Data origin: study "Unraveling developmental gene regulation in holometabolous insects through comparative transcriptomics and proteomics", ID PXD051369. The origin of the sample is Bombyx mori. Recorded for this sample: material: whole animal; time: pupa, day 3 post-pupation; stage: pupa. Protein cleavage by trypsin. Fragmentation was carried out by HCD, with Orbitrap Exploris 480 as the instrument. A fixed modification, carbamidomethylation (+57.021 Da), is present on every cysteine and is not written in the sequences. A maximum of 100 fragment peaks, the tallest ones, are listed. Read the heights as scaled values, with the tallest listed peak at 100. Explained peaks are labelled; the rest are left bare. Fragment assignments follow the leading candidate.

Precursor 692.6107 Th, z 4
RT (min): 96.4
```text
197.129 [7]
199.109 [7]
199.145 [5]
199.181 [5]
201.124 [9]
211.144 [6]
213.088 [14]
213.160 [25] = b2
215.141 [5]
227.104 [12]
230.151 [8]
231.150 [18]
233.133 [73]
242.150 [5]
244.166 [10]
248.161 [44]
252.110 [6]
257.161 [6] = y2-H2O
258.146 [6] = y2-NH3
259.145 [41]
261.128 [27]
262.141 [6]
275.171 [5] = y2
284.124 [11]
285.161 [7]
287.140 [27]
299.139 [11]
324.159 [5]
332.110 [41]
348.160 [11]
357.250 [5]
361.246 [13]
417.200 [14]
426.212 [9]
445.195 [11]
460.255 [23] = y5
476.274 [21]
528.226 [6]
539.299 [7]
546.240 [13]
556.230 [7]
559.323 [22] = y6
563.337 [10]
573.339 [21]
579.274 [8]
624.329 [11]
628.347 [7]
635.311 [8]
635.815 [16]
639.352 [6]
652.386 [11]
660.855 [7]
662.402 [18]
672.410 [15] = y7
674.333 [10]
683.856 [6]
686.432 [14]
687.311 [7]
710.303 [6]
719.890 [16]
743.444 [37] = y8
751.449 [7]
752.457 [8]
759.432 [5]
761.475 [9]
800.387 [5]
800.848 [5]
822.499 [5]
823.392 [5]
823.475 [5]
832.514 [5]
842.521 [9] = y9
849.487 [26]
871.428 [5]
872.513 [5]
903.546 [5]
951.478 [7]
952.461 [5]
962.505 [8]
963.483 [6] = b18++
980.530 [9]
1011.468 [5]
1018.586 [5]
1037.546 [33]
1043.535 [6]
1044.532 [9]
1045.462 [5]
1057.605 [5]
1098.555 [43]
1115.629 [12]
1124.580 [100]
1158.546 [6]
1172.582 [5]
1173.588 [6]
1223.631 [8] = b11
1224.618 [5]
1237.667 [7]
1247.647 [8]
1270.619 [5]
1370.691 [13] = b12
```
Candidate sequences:
  VIIWGNHSSTQFPDASNAVAIVGGAQK, probability 0.90
Modifications: none | Mass error: +1.7 ppm | Intensity explained: 14%
Probably co-isolated: M[Oxidation]ISGMYLGELVR (2+, m/z 692.86): b2 261.128, b3 348.160, y5 573.339, y7 849.487, y8 980.530, y9 1037.546, y10 1124.580, y11 1237.667